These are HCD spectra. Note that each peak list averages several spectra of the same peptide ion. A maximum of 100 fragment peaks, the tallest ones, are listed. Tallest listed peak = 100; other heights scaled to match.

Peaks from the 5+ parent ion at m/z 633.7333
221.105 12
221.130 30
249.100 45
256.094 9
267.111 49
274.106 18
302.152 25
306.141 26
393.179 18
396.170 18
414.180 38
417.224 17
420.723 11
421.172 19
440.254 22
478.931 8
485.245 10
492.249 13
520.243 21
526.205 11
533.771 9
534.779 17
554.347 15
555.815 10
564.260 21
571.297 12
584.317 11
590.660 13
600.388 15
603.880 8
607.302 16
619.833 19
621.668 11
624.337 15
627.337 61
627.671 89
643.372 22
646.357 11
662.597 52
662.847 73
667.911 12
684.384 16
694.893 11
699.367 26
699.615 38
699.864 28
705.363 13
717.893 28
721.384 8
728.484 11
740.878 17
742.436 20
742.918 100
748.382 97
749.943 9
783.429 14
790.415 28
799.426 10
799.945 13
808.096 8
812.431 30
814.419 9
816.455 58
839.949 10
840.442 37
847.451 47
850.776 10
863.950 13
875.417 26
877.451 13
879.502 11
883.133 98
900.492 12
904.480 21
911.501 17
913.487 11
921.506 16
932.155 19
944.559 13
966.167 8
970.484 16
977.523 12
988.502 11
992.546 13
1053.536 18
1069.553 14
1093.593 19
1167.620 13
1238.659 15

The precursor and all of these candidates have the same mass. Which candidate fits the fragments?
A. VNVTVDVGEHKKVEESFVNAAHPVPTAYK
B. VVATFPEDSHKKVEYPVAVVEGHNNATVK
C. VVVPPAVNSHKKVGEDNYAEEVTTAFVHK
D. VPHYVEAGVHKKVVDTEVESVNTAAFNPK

B fits best.

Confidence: 99%
Peak assignments: 646.357 -> y6+, 840.442 -> y8+, 420.723 -> y8++, 485.245 -> y9++, 534.779 -> y10++, 1167.620 -> y11+, 584.317 -> y11++, 1238.659 -> y12+, 619.833 -> y12++, 717.893 -> y14++, 478.931 -> y14+++, 799.426 -> y15++, 863.950 -> y16++, 913.487 -> y17++, 977.523 -> y18++, 850.776 -> y23+++, 883.133 -> y24+++, 932.155 -> y25+++, 790.415 -> y15-H2O++, 904.480 -> y17-H2O++, 417.224 -> int. ATFP